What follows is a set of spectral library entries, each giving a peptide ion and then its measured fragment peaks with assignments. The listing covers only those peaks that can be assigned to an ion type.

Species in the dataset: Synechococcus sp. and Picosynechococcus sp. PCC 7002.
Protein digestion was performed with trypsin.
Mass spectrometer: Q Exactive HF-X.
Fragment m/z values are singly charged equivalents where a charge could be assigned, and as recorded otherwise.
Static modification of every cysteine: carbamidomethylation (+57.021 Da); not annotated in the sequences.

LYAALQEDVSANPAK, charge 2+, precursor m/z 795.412
212.102=75 [int(NP)]
218.149=61 [y2]
235.107=166 [int(YA)]
242.150=115 [int(LQ)]
249.159=999 [a2]
256.165=227 [int(AAL)]
277.154=977 [b2]
306.144=300 [int(YAA)]
315.202=646 [y3]
348.191=882 [b3]
391.234=181 [a4]
412.218=100 [y4-NH3]
419.228=452 [b4]
429.245=227 [y4]
500.282=117 [y5]
520.753=49 [y10-H2O^2]
587.316=294 [y6]
686.384=222 [y7]
801.411=379 [y8]
912.438=54 [y9-H2O]
930.450=728 [y9]
1040.498=68 [y10-H2O]
1041.486=426 [y10-NH3]
1058.506=694 [y10]
1171.591=358 [y11]
1242.629=303 [y12]
1313.662=245 [y13]
Conf.: 99%

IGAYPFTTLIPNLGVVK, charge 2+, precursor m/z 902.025
207.112=57 [int(AY-CO)]
212.103=31 [int(PN)]
217.133=181 [int(PF-CO)]
235.106=13 [int(AY)]
242.150=517 [b3]
245.128=123 [int(PF)]
246.181=51 [y2]
292.130=44 [int(GAY)]
298.176=26 [int(TTL-H2O)]
316.184=14 [int(TTL)]
325.187=35 [int(IPN)]
328.165=69 [int(PFT-H2O)]
345.250=13 [y3]
346.176=103 [int(PFT)]
377.218=252 [a4]
382.206=30 [int(PNLG)]
402.271=81 [y4]
405.211=35 [b4]
429.270=13 [int(TTLI)]
438.270=15 [int(LIPN)]
447.222=45 [int(PFTT)]
481.276=75 [int(PNLGV)]
515.354=34 [y5]
560.307=156 [int(PFTTL)]
580.345=65 [int(PNLGVV)]
673.391=117 [int(PFTTLI)]
709.422=28 [y7-NH3]
726.449=999 [y7]
839.531=272 [y8]
946.497=18 [b9-H2O]
952.620=161 [y9]
1053.665=202 [y10]
1154.709=260 [y11]
1301.781=88 [y12]
1380.815=48 [y13-H2O]
1398.832=592 [y13]
1561.885=41 [y14]
Conf.: 99%

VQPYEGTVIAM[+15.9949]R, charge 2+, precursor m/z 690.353
211.107=301 [b2-NH3]
228.134=430 [b2]
233.128=617 [int(PY-CO)]
261.124=383 [int(PY)]
390.166=171 [int(PYE)]
393.193=101 [y3]
506.279=146 [y4]
699.416=150 [y7-CH4SO]
763.409=218 [y7]
828.452=204 [y8-CH4SO]
892.450=312 [y8]
1055.514=205 [y9]
1088.568=999 [y10-CH4SO]
1152.568=652 [y10]
Conf.: 99%